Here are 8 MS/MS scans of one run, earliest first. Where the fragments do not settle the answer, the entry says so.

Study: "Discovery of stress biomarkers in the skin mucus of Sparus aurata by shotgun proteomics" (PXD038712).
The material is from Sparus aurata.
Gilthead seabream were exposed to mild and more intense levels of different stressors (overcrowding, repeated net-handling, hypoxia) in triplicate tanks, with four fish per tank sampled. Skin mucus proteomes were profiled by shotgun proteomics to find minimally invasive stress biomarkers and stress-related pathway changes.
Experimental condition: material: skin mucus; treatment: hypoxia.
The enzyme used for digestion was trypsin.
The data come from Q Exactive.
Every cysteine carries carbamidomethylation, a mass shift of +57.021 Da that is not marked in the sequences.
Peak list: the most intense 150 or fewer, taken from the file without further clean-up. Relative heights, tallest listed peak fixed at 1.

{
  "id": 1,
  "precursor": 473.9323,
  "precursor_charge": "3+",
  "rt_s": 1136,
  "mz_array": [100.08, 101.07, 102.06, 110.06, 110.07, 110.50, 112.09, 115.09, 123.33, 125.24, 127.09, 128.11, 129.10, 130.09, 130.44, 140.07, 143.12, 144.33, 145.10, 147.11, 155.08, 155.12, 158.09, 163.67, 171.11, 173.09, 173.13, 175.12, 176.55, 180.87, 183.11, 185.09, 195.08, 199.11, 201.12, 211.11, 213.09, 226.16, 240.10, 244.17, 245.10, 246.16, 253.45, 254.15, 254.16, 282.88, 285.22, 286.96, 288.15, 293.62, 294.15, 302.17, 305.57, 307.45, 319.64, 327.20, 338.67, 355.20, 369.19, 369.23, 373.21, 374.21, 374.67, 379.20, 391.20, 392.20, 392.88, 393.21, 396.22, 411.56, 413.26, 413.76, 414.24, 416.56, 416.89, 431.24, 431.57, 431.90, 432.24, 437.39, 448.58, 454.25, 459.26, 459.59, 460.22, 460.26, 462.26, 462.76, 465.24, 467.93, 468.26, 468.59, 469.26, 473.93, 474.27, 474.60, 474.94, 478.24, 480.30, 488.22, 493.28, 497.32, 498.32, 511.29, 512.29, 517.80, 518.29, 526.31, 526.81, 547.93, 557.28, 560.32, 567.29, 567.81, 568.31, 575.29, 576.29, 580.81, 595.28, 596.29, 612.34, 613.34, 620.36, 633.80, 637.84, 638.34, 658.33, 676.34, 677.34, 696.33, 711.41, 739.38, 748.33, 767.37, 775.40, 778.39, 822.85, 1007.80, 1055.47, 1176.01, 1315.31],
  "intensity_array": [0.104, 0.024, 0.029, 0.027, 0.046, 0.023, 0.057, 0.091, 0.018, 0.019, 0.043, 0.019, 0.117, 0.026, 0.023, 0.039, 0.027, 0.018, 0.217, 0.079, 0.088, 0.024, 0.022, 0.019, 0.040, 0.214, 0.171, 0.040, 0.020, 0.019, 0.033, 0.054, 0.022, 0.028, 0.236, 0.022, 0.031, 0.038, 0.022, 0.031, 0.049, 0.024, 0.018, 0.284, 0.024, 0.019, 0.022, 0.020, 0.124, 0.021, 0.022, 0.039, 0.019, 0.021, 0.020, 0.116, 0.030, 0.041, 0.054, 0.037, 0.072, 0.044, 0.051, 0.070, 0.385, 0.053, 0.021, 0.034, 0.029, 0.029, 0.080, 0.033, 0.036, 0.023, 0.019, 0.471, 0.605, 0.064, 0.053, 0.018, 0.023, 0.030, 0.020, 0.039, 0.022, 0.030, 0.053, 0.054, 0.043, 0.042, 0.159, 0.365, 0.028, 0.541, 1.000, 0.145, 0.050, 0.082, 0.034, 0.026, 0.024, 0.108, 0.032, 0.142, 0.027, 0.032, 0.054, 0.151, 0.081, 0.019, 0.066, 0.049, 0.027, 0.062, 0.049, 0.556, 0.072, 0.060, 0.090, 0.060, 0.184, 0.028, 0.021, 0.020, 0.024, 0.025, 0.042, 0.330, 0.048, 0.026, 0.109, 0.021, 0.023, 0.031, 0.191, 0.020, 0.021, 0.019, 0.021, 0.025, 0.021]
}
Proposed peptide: (pyro)-QTRPETARPRPK (confidence 0.90)
Assigned peaks: 147.11: y1 | 244.17: y2 | 497.32: y4 | 413.26: y7++ | 526.31: y9++ | 213.09: b2 | 369.19: b3 | 595.28: b5 | 696.33: b6 | 767.37: b7 | 129.10: y1-H2O | 130.09: y1-NH3 | 226.16: y2-H2O | 480.30: y4-NH3 | 517.80: y9-NH3++ | 195.08: b2-H2O | 185.09: a2 | 567.29: a5 | 467.93: p-H2O+++ | 468.26: p-NH3+++ | 473.93: p+++ | 101.07: imm Q | 102.06: imm E | 112.09: imm R-NH3 | 413.76: y7++ iso1 | 498.32: y4 iso1 | 526.81: y9++ iso1 | 596.29: b5 iso1
Probably mixed in: VAAM(ox)SVAQR [z=2] - 171.11: b2 | 175.12: y1 | 374.21: y3 | 560.32: y5 | 575.29: b6 | 778.39: y7

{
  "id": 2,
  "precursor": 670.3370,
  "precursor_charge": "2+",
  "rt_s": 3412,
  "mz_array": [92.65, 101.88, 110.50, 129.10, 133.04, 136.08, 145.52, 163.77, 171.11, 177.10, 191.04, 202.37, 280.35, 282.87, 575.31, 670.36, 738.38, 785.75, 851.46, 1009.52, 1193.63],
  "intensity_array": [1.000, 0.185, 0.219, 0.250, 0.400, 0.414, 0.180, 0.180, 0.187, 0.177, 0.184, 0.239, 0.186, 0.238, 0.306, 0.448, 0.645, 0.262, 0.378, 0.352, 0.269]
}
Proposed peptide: LGCGTLYVAETR (confidence 0.90)
Assigned peaks: 575.31: y5 | 738.38: y6 | 851.46: y7 | 1009.52: y9 | 171.11: b2 | 133.04: imm C(cam) | 136.08: imm Y

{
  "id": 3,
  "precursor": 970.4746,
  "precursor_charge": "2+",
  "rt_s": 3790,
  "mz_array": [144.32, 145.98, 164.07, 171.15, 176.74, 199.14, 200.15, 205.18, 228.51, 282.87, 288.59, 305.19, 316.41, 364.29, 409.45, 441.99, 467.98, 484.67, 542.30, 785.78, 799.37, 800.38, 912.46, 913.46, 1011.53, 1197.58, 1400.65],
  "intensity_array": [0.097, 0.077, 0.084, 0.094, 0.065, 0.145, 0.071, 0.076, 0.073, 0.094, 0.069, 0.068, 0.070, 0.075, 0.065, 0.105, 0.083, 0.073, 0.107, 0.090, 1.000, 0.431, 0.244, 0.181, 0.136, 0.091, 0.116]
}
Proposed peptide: VVVDQDSDAVLPCSPNPK (confidence 0.90)
Assigned peaks: 542.30: y5 | 799.37: y7 | 912.46: y8 | 1011.53: y9 | 1197.58: y11 | 199.14: b2 | 171.15: a2 | 800.38: y7 iso1 | 913.46: y8 iso1

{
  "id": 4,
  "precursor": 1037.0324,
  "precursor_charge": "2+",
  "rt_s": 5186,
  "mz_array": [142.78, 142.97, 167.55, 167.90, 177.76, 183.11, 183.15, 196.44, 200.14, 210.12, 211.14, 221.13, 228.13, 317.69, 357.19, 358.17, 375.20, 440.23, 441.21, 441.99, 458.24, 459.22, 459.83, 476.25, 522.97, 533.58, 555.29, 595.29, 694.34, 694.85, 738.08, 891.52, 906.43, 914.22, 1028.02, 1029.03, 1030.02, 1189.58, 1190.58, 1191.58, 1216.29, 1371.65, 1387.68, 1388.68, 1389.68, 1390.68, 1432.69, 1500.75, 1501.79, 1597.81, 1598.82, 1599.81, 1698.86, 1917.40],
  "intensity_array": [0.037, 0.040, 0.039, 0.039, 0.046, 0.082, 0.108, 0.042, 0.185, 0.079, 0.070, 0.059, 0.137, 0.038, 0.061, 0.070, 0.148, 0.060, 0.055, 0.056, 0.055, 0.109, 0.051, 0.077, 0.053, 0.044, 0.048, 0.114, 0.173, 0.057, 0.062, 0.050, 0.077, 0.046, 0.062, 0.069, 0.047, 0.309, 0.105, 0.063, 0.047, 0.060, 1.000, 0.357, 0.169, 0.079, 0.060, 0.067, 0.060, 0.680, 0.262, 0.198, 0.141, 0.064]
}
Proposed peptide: QVFTPLPTPSVNTENSVSR (confidence 0.90)
Assigned peaks: 906.43: y8 | 1189.58: y11 | 595.29: y11++ | 1387.68: y13 | 694.34: y13++ | 1500.75: y14 | 1597.81: y15 | 1698.86: y16 | 228.13: b2 | 375.20: b3 | 476.25: b4 | 210.12: b2-H2O | 357.19: b3-H2O | 358.17: b3-NH3 | 458.24: b4-H2O | 459.22: b4-NH3 | 555.29: b5-H2O | 200.14: a2 | 1028.02: p-H2O++ | 183.15: int. PL-CO | 211.14: int. PL | 694.85: y13++ iso1 | 1190.58: y11 iso1 | 1191.58: y11 iso2 | 1388.68: y13 iso1 | 1389.68: y13 iso2 | 1390.68: y13 iso3 | 1598.82: y15 iso1 | 1599.81: y15 iso2

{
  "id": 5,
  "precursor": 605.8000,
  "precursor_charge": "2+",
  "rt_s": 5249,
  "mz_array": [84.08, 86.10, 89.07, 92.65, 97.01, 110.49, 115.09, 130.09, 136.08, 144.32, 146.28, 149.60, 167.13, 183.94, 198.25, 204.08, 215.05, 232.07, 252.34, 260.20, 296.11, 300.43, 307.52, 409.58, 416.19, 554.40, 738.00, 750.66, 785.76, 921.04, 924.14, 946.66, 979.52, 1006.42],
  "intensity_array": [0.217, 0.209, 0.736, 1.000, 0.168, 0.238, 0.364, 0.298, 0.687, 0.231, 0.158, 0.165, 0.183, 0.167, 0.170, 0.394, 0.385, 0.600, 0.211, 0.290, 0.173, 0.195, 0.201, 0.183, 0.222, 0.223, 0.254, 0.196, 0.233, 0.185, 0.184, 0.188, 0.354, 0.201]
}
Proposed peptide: ACYAEGWLIK (confidence 0.60)
Assigned peaks: 260.20: y2 | 979.52: y8 | 232.07: b2 | 130.09: y1-NH3 | 204.08: a2 | 84.08: imm K-NH3 | 86.10: imm L/I | 136.08: imm Y

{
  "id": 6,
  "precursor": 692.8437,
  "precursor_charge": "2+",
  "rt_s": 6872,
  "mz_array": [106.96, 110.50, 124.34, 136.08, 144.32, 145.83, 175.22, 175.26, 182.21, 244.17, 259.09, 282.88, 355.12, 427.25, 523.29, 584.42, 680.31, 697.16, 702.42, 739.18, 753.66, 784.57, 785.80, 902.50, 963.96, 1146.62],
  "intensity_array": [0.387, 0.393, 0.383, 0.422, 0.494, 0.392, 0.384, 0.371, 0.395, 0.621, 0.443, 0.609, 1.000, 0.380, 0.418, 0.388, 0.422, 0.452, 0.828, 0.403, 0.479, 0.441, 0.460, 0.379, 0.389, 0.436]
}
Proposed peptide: EENYFPTLFPK (confidence 0.90)
Assigned peaks: 244.17: y2 | 702.42: y6 | 259.09: b2 | 355.12: b3-H2O | 136.08: imm Y

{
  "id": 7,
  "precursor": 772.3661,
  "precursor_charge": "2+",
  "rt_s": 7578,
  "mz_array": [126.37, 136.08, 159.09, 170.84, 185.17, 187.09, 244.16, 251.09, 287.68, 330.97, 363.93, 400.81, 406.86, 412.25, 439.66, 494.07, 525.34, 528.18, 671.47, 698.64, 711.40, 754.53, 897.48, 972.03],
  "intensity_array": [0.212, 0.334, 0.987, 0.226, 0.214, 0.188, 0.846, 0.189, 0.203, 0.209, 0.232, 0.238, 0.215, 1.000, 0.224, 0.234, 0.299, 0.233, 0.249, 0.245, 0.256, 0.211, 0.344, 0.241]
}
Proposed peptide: EAWEMWADIPAPK (confidence 0.90)
Assigned peaks: 244.16: y2 | 412.25: y4 | 525.34: y5 | 711.40: y7 | 897.48: y8 | 159.09: imm W

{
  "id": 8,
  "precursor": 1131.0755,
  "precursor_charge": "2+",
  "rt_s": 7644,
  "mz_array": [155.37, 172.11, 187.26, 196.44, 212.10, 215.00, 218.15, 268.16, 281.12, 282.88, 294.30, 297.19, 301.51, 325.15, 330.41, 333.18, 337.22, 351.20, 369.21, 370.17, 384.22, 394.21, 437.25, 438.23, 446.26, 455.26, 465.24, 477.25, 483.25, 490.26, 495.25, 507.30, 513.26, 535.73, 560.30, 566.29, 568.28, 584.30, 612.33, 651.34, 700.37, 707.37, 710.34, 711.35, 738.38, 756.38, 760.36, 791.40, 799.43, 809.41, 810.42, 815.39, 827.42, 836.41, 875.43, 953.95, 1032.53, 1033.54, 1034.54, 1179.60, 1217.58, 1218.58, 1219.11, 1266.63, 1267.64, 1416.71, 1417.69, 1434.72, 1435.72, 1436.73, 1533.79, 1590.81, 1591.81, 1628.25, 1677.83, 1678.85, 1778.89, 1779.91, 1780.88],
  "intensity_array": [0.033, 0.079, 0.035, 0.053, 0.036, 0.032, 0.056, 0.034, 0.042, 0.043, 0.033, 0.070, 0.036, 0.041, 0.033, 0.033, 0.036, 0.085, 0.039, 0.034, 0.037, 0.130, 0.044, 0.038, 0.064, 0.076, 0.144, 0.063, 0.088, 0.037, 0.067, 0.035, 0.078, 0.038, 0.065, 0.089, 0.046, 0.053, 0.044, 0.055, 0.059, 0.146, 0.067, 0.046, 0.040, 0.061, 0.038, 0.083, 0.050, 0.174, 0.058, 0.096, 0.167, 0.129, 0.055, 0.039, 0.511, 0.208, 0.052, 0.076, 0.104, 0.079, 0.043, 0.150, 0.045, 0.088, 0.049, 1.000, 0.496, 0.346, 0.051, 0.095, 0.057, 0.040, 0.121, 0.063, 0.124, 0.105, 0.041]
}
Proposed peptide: ASGPGLTSGVPASFPVEFNIDAK (confidence 0.99)
Assigned peaks: 218.15: y2 | 333.18: y3 | 446.26: y4 | 560.30: y5 | 707.37: y6 | 836.41: y7 | 1032.53: y9 | 1179.60: y10 | 1266.63: y11 | 1434.72: y13 | 1533.79: y14 | 1590.81: y15 | 1677.83: y16 | 1778.89: y17 | 370.17: b5 | 483.25: b6 | 584.30: b7 | 827.42: b10 | 1416.71: y13-H2O | 1417.69: y13-NH3 | 465.24: b6-H2O | 566.29: b7-H2O | 710.34: b9-H2O | 809.41: b10-H2O | 455.26: a6 | 799.43: a10 | 212.10: int. GPG | 268.16: int. PGL | 369.21: int. PGLT | 513.26: int. PGLTSG | 700.37: int. PVEFNI | 711.35: b9-H2O iso1 | 810.42: b10-H2O iso1 | 1033.54: y9 iso1 | 1034.54: y9 iso2 | 1267.64: y11 iso1 | 1435.72: y13 iso1 | 1436.73: y13 iso2 | 1591.81: y15 iso1 | 1779.91: y17 iso1